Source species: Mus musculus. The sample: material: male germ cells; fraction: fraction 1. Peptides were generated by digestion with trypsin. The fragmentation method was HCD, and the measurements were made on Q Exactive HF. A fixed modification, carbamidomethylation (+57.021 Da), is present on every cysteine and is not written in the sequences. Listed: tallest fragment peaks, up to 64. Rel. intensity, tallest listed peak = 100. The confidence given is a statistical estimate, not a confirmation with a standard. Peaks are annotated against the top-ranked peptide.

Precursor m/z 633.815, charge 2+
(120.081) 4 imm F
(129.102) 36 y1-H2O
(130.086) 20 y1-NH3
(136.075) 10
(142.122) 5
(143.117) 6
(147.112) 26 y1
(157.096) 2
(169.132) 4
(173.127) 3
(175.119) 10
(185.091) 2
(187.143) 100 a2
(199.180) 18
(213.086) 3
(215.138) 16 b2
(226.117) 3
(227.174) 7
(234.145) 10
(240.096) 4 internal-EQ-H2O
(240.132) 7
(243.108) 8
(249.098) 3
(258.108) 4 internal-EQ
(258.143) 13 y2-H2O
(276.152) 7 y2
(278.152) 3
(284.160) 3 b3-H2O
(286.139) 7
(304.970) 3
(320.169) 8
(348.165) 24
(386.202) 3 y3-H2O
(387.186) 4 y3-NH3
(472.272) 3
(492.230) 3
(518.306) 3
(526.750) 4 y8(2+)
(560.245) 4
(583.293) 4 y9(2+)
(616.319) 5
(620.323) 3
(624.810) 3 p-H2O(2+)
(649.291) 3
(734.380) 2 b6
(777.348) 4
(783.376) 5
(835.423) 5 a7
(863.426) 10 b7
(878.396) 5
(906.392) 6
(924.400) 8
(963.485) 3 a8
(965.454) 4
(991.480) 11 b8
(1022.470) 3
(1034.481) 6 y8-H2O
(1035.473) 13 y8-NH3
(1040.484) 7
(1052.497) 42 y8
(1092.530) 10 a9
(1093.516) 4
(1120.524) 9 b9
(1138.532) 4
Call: TISFREEQEK
Assignment confidence: near certain
Elemental formula: C54H87N15O20
Matched intensity: 62%
Cleavages seen: 6 of 9
Source protein: Protein RRP5 homolog (Pdcd11, Q6NS46)
Location: 1639-1648
Organism: Mus musculus
Residues the ladder does not order: S3-E6